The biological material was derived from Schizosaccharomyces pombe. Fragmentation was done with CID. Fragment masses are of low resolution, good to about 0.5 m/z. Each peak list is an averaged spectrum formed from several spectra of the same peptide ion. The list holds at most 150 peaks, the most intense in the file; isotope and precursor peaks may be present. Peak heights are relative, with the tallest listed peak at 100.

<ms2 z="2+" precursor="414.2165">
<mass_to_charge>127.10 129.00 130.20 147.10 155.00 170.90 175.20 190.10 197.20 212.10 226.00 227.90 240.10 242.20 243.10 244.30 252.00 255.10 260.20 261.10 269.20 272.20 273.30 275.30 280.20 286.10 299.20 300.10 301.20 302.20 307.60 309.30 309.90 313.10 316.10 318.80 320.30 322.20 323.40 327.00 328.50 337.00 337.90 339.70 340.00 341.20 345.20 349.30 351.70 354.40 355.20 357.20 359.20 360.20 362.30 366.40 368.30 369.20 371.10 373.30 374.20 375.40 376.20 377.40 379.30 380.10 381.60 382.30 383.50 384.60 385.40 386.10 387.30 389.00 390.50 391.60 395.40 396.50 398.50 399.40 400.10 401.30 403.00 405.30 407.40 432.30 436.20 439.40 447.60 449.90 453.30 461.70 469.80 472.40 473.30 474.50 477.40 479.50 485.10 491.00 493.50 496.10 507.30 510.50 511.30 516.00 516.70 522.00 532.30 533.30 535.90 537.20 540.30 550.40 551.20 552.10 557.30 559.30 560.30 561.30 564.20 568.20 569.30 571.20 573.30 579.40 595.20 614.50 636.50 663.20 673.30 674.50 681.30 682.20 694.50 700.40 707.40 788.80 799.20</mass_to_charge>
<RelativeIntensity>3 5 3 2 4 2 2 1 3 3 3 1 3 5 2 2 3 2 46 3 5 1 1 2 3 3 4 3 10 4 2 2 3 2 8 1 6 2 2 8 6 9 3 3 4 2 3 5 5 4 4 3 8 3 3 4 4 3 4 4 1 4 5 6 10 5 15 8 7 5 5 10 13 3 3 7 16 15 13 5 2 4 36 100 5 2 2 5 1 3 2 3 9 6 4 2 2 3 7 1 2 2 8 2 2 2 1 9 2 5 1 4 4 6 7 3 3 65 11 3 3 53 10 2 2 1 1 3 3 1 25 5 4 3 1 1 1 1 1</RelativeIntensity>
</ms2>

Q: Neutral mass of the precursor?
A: From (m/z − 1.00728) × 2 we get 826.418 Da.

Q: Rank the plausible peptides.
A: {"GPNPSDLK": "99%"}

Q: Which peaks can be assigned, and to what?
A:
  127.10 a_2
  147.10 y_1
  155.00 b_2
  260.20 y_2
  269.20 b_3
  386.10 y_7^2
  405.30 precursor-18^2
  559.30 y_5
  560.30 y_5 iso1
  568.20 b_6
  569.30 b_6 iso1
  673.30 y_6
  681.30 b_7

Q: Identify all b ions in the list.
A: b2, b3, b6 and b7.

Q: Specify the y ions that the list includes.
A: y1, y2, y5, y6 and y7.